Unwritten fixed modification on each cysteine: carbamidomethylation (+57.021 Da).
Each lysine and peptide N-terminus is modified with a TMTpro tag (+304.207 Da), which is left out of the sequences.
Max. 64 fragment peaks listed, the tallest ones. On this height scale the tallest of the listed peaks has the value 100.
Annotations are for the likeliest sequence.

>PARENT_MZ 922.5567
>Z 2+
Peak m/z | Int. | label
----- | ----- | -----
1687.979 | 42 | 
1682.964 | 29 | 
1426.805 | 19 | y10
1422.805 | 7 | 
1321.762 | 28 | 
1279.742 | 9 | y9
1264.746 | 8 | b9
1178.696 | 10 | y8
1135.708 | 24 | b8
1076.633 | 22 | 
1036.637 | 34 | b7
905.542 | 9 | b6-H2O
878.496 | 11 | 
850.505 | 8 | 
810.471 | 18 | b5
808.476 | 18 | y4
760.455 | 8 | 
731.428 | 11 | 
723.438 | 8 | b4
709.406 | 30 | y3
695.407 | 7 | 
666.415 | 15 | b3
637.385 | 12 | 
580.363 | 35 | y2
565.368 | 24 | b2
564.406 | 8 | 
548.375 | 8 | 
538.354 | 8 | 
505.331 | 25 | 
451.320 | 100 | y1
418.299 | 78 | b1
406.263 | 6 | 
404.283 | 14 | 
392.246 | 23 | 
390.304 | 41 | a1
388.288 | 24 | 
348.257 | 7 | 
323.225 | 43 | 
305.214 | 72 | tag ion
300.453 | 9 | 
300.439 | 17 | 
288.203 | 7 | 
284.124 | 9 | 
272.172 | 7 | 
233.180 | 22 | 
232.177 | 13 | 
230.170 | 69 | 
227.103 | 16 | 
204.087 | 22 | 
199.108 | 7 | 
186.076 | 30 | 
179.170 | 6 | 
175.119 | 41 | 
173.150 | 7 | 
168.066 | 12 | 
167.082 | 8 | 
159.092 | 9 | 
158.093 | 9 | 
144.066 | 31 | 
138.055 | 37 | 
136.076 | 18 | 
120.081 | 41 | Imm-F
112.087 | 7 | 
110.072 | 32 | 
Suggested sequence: IFTGSLLVEEK, 99%
Modified residues: only the fixed ones
Calculated mass: 1843.0952 Da
Mass error: +2.0 ppm
From protein: MAP kinase-activating death domain protein (MADD, Q8WXG6)
Species: Homo sapiens
Measured neutral mass: 1843.099 Da
Order not fixed by the main ion series: none

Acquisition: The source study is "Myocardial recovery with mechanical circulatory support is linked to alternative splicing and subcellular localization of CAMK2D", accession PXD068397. Organism of origin: Homo sapiens. Digestion enzyme: trypsin. The mass spectrometer was Q Exactive HF-X. Fragments with a clear isotope pattern were recalculated as singly charged ions.